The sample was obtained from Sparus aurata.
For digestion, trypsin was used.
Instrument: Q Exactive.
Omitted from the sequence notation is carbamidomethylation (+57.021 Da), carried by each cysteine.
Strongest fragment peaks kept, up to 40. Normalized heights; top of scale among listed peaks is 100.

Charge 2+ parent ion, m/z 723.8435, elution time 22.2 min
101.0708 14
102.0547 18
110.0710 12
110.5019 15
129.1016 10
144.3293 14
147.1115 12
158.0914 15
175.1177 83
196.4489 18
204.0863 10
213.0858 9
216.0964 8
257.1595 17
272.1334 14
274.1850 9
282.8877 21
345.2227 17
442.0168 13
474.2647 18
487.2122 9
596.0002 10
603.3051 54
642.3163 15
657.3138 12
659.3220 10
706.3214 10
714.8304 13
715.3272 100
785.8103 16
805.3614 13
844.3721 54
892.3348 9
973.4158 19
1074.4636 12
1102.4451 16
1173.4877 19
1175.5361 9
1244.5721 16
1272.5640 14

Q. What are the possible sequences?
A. RDIQESDEEAVR
How sure: very high

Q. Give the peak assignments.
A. 175.12 (y1 +R), 274.19 (y2 +V), 345.22 (y3 +A), 474.26 (y4 +E), 603.31 (y5 +E), 805.36 (y7 +SD), 1175.54 (y10 +IQE), 272.13 (b2 +RD), 642.32 (b5 +IQE), 844.37 (b7 +SD), 973.42 (b8 +E), 487.21 (b8^2), 1102.45 (b9 +E), 1173.49 (b10 +A), 1272.56 (b11 +V), 158.09 (y1-NH3), 257.16 (y2-NH3), 1074.46 (a9), 1244.57 (a11), 714.83 (parent-H2O^2), 715.33 (parent-NH3^2), 101.07 (imm Q), 102.05 (imm E)

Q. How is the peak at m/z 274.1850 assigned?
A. m/z 274.1850 corresponds to y2, i.e. the last 2 residues (VR), charge 1+.